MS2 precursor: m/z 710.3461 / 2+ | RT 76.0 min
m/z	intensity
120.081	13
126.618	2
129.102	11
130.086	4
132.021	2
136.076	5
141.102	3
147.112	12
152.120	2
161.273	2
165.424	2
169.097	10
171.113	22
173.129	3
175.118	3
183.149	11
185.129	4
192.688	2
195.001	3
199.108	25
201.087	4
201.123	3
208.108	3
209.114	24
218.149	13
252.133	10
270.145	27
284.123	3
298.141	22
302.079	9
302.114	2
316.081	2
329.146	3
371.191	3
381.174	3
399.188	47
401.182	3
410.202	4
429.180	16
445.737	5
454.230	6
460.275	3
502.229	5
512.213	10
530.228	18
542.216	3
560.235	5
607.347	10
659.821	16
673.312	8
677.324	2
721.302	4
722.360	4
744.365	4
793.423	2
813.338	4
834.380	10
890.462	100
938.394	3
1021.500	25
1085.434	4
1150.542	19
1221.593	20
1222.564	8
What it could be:
* TPAEMPADFEIAK (high)
Mods: none; Elemental formula: C63H98N14O21S; Share of listed intensity explained: 77%; Organism: Liquorilactobacillus hordei; Observed mass: 1418.678 Da
Peak identities:
  120.081 imm(F)
  129.102 y1-18
  130.086 y1-17
  141.102 internal-PA-28
  147.112 y1
  169.097 internal-PA
  171.113 a2
  185.129 internal-IA
  199.108 b2
  201.087 internal-AE
  201.123 y2-17
  218.149 y2
  252.133 b3-18
  270.145 b3
  284.123 internal-PAD
  298.141 internal-PAE
  371.191 a4
  381.174 b4-18
  399.188 b4
  429.180 internal-PAEM
  445.737 y8^2
  460.275 y4
  512.213 b5-18
  530.228 b5
  560.235 internal-PADFE
  607.347 y5
  659.821 y12^2
  722.360 y6
  793.423 y7
  813.338 b8
  890.462 y8
  1021.500 y9
  1150.542 y10
  1221.593 y11

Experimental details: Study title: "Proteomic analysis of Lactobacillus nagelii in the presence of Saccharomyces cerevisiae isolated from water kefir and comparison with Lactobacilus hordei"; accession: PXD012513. Cultures TCA-precipitated, acetone washed, urea lysis with glass-bead disruption, DTT reduction, chloroacetamide alkylation, trypsin digestion, C18 desalting; nanoLC C18 120 min gradient on Q Exactive HF, data-dependent HCD, label-free. Sample details: organism: Liquorilactobacillus hordei; strain: TMW 1.1822; material: whole culture cells; treatment: none (single culture); time: 10 hour; medium: water kefir medium. Peptides were generated by digestion with trypsin. These are HCD spectra acquired on Q Exactive HF.